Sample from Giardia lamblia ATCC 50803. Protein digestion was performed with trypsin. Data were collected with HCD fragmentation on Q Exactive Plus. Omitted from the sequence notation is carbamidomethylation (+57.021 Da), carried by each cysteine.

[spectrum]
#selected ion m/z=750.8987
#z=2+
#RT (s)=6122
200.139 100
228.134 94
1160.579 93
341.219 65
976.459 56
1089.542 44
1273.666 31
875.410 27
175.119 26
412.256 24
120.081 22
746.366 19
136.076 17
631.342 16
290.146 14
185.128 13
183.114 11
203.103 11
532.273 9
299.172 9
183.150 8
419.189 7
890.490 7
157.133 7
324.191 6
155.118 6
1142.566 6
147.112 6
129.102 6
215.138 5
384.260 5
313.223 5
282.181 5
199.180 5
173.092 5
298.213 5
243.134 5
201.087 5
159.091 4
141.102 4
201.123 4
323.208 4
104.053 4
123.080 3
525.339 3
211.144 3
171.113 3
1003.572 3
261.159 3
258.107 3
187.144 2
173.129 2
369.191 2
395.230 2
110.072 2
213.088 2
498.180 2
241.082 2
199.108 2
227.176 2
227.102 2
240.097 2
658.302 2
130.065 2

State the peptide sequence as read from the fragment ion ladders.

The precursor ion at m/z 750.8987 carries charge 2+, so its neutral mass is 1499.783 Da.

y series, C-terminal residue first, counted from water plus a proton (19.018):
y1 175.119: +156.101 = R
y2 290.146: +115.027 = D
y3 419.189: +129.043 = E
y4 532.273: +113.084 = L/I
y5 631.342: +99.069 = V
y6 746.366: +115.024 = D
y7 875.410: +129.044 = E
y8 976.459: +101.049 = T
y9 1089.542: +113.083 = L/I
y10 1160.579: +71.037 = A
y11 1273.666: +113.087 = L/I
Subtract the last y ion from the whole peptide (MH+): 227.12 = a gap, perhaps A + R, or L/I + N, or Q + V

b ions in order from the N-terminus, measured from a proton (1.007):
b2 228.134: +227.127 = a gap, perhaps A + R, or L/I + N, or Q + V
b3 341.219: +113.085 = L/I
b4 412.256: +71.037 = A
b5 525.339: +113.083 = L/I

Result: {227.127}LALTEDVLEDR, incomplete where a mass is shown. L = Leu or Ile.

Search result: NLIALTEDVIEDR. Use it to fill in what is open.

- NL: calculated 227.127, observed 227.127
Total: 1499.783 Da calculated, 1499.783 Da from the precursor.

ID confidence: 0.99
Peaks accounted for: 175.119 y1 +R; 290.146 y2 +D; 419.189 y3 +E; 532.273 y4 +I; 631.342 y5 +V; 746.366 y6 +D; 875.410 y7 +E; 976.459 y8 +T; 1089.542 y9 +L; 1160.579 y10 +A; 1273.666 y11 +I; 228.134 b2 +NL; 341.219 b3 +I; 412.256 b4 +A; 525.339 b5 +L; 1142.566 y10-H2O; 323.208 b3-H2O; 324.191 b3-NH3; 395.230 b4-NH3; 200.139 a2; 313.223 a3; 384.260 a4; 157.133 IA-CO internal; 185.128 IA internal; 187.144 LT-CO internal; 199.180 LI-CO internal; 215.138 LT internal; 227.176 LI internal; 243.134 IE internal; 298.213 LIA internal